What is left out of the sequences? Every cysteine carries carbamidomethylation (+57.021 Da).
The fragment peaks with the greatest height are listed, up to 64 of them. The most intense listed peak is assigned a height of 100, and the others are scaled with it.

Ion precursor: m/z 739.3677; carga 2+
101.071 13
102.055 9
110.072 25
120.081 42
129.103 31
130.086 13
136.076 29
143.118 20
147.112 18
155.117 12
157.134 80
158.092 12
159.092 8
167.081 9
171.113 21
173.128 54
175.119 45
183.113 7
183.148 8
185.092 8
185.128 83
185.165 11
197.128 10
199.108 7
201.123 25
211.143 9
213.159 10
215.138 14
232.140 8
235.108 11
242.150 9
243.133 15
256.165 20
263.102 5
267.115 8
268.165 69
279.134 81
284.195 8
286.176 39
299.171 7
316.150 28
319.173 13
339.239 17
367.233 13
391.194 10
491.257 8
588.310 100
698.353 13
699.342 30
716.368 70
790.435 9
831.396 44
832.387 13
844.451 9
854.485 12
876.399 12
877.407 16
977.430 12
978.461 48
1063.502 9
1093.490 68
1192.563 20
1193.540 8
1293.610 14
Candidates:
1. ALTVDFDQPTASGR (99%)
Chemical formula: C63H100N18O23
Mass error: -0.0 ppm
Backbone bonds with an ion: 11 of 13
Source protein: SWI-SNF complex subunit (NCU03572, Q7RWI8)
Residues: 270-283
Precursor neutral mass: 1476.721 Da
Ions assigned: y1 = 175.119, y2 = 232.140, y3 = 319.173, y5 = 491.257, y6 = 588.310, y7 = 716.368, y8 = 831.396, y9 = 978.461, y10 = 1093.490, y11 = 1192.563, y12 = 1293.610, b2 = 185.128, b3 = 286.176, y1-NH3 = 158.092, y7-H2O = 698.353, y7-NH3 = 699.342, b3-H2O = 268.165, b4-H2O = 367.233, a2 = 157.134, internal PT-CO = 171.113, internal TV-CO = 173.128, internal TV-H2O = 183.113, internal LT-H2O = 197.128, internal PT = 199.108, internal TV = 201.123, internal LT = 215.138, internal DF-CO = 235.108, internal DF = 263.102, internal TVD = 316.150, imm. Q = 101.071, imm. F = 120.081

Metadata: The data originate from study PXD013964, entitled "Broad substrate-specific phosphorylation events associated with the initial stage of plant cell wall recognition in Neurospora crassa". The sample comes from Neurospora crassa. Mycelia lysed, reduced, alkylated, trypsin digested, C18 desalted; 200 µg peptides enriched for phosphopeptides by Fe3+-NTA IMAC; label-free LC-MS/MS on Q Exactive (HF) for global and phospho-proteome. Experimental condition: strain: FGSC 2489; genotype: wild type; medium: Vogel's salts, pre-grown on 2% sucrose; treatment: glucomannodextrins; dose: 2 mM; time: 2 minute. Peptides were produced with trypsin as the protease.